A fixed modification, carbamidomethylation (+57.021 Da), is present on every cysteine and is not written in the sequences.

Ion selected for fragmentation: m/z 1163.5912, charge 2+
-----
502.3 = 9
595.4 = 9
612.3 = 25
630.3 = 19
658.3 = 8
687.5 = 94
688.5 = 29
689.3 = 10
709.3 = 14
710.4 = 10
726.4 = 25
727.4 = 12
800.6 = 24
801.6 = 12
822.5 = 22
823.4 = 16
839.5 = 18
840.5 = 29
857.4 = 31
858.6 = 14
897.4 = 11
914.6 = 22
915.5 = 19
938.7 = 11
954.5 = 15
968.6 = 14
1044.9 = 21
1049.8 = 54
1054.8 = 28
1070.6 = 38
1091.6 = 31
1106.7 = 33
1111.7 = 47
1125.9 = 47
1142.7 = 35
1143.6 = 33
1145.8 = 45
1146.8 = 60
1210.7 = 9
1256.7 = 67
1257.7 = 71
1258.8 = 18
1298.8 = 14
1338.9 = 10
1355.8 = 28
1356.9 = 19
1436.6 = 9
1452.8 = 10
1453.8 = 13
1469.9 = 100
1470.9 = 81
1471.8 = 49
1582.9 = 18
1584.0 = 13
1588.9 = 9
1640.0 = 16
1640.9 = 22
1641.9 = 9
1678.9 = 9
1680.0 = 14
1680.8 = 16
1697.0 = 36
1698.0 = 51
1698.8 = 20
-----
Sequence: SLN[+0.9840]SNININVNNNNIGQQQVK
Confidence: 0.40
Other candidates: SLNSN[+0.9840]ININVNNNNIGQQQVK, probability 0.25; SLNSNIN[+0.9840]INVNNNNIGQQQVK, probability 0.25
Same sequence; the site is what is uncertain.
Observed mass: 2325.168 Da
Fragment ions, assuming the first:
-----
502.3 = 9 (y_4)
595.4 = 9 (?)
612.3 = 25 (b_6-H2O)
630.3 = 19 (b_6 or y_5)
658.3 = 8 (?)
687.5 = 94 (y_6)
688.5 = 29 (y_6 13C)
689.3 = 10 (?)
709.3 = 14 (?)
710.4 = 10 (?)
726.4 = 25 (b_7-H2O)
727.4 = 12 (?)
800.6 = 24 (y_7)
801.6 = 12 (y_7 13C)
822.5 = 22 (?)
823.4 = 16 (?)
839.5 = 18 (b_8-H2O)
840.5 = 29 (b_8-NH3)
857.4 = 31 (b_8)
858.6 = 14 (?)
897.4 = 11 (?)
914.6 = 22 (y_8)
915.5 = 19 (?)
938.7 = 11 (?)
954.5 = 15 (b_9-NH3)
968.6 = 14 (?)
1044.9 = 21 (?)
1049.8 = 54 (?)
1054.8 = 28 (y_19-H2O^2)
1070.6 = 38 (b_10)
1091.6 = 31 (?)
1106.7 = 33 (?)
1111.7 = 47 (?)
1125.9 = 47 (?)
1142.7 = 35 (y_10)
1143.6 = 33 (?)
1145.8 = 45 (?)
1146.8 = 60 (?)
1210.7 = 9 (?)
1256.7 = 67 (y_11)
1257.7 = 71 (?)
1258.8 = 18 (?)
1298.8 = 14 (b_12)
1338.9 = 10 (?)
1355.8 = 28 (y_12)
1356.9 = 19 (y_12 13C)
1436.6 = 9 (?)
1452.8 = 10 (?)
1453.8 = 13 (?)
1469.9 = 100 (y_13)
1470.9 = 81 (y_13 13C)
1471.8 = 49 (?)
1582.9 = 18 (y_14)
1584.0 = 13 (y_14 13C)
1588.9 = 9 (?)
1640.0 = 16 (b_15)
1640.9 = 22 (?)
1641.9 = 9 (?)
1678.9 = 9 (b_16-H2O)
1680.0 = 14 (y_15-NH3 or b_16-NH3)
1680.8 = 16 (?)
1697.0 = 36 (y_15)
1698.0 = 51 (?)
1698.8 = 20 (?)
-----

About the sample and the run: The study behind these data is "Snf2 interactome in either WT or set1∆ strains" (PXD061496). The analysed material came from Saccharomyces cerevisiae. The study asks whether the histone H3K4 methyltransferase complex SET1C/COMPASS interacts with and methylates the SWI/SNF remodeler subunit Snf2 in vivo. GFP-tagged Snf2 was affinity-purified with GFP nanobodies from wild-type and set1 deletion yeast strains (three biological replicates each, plus untagged controls), and co-purifying proteins and modifications were identified by LC-MS/MS. Recorded for this sample: material: Snf2-GFP affinity purification; extract: GFP nanobody pull-down, in-gel trypsin digest. Proteins were proteolysed with trypsin. Run on Orbitrap Fusion. Low-resolution MS/MS; allow 0.5 m/z on fragment masses.